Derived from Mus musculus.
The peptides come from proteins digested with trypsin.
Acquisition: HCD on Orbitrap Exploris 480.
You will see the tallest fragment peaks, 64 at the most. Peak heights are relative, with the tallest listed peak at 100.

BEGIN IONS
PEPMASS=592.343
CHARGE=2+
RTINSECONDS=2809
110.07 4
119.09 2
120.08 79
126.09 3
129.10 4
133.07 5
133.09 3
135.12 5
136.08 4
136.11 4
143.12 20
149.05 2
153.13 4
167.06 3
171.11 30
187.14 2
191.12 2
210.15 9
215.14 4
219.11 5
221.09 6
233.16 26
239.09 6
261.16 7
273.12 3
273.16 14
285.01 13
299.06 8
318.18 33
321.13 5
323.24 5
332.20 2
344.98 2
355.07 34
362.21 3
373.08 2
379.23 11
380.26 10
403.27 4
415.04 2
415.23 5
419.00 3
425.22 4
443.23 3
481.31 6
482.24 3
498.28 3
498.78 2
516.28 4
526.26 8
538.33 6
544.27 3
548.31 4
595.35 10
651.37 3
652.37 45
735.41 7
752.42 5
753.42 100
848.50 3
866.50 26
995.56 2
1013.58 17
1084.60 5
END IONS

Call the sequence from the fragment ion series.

A neutral mass of 1182.671 Da follows from the precursor at m/z 592.343 with charge 2+.

The y ions, taken from the C-terminus, build up from water plus a proton (19.018):
y1 153.13: +134.11 = K(+6.02)
y2 210.15: +57.02 = G
y3 323.24: +113.09 = L/I
y4 380.26: +57.02 = G
y5 481.31: +101.05 = T
y6 538.33: +57.02 = G
y7 595.35: +57.02 = G
y8 652.37: +57.02 = G
y9 753.42: +101.05 = T
y10 866.50: +113.08 = L/I
y11 1013.58: +147.08 = F
y12 1084.60: +71.02 = A
Delta mass, final y ion to intact peptide (MH+): 99.08 = V

b series | from N-terminus | start H+ (1.007):
b2 171.11: +170.10 = possibly A + V, or G + L/I (order not shown)
b3 318.18: +147.07 = F

Calculated mass 1182.670 Da; matched peptide VAFITGGGTGLGK[+6.0201]. Telling L from I takes more than these masses.

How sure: near certain, 99%
Explained peaks:
imm F	120.08
y1-H2O+	135.12
y1-NH3+	136.11
a2+	143.12
y1+	153.13
b2+	171.11
internal-IT-CO	187.14
internal-AF-CO	191.12
y2+	210.15
internal-IT	215.14
internal-AF	219.11
internal-FI-CO	233.16
internal-FI	261.16
b3+	318.18
y3+	323.24
internal-AFI	332.20
internal-FIT	362.21
y4+	380.26
y5+	481.31
y11-NH3++	498.78
y6+	538.33
y7+	595.35
y8+	652.37
y9-H2O+	735.41
y9+	753.42
y10-H2O+	848.50
y10+	866.50
y11-H2O+	995.56
y11+	1013.58
y12+	1084.60